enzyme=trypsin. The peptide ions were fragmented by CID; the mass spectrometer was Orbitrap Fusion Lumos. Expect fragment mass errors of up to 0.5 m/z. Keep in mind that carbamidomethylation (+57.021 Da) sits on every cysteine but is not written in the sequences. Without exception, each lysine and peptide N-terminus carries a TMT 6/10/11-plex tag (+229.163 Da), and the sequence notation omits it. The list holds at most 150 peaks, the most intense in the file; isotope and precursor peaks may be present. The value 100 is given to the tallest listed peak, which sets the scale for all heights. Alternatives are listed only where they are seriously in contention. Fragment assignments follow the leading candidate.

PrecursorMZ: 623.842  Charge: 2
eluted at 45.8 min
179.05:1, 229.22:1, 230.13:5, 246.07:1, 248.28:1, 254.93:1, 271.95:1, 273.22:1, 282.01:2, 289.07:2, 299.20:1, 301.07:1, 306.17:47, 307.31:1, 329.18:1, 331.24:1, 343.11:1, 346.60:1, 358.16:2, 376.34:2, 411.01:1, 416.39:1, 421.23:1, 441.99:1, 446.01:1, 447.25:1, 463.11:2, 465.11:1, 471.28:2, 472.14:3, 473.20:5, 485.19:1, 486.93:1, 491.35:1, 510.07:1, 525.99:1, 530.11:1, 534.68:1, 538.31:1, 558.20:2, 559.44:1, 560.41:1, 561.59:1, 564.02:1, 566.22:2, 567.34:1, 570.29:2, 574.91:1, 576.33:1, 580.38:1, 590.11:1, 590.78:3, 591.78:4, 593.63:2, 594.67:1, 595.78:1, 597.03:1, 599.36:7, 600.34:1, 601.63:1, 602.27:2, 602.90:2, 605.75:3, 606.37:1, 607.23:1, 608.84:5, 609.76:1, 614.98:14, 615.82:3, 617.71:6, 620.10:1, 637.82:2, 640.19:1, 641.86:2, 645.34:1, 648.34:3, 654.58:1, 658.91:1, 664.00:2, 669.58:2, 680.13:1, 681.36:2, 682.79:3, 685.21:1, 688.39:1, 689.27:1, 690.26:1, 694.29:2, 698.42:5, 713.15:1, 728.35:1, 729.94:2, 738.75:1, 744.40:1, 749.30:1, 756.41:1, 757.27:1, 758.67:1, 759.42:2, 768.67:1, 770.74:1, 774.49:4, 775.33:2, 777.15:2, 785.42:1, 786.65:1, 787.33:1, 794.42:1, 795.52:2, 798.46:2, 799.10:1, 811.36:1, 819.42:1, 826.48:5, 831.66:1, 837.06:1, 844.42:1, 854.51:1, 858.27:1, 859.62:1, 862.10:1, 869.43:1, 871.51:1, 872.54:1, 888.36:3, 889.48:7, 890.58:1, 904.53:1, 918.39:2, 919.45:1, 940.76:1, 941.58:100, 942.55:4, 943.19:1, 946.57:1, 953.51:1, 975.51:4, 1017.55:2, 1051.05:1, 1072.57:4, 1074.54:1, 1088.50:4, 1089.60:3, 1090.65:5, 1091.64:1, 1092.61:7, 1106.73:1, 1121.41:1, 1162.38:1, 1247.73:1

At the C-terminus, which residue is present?
Arginine [R].

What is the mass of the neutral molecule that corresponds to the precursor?
The expression (m/z − 1.00728) × 2 evaluates to 1245.669 Da.

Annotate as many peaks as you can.
b6 = 941.58, y2 = 306.17, precursor-H2O(2+) = 614.98, y7 = 889.48, b3 = 599.36, b5 = 826.48, b4 = 698.42, b6 iso1 = 942.55, b7 = 1072.57, y5 = 648.34, b4-NH3 = 681.36, y2-NH3 = 289.07, b1 = 358.16, b3 iso1 = 600.34, y7 iso1 = 890.58

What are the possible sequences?
QLQVQDMR [confident]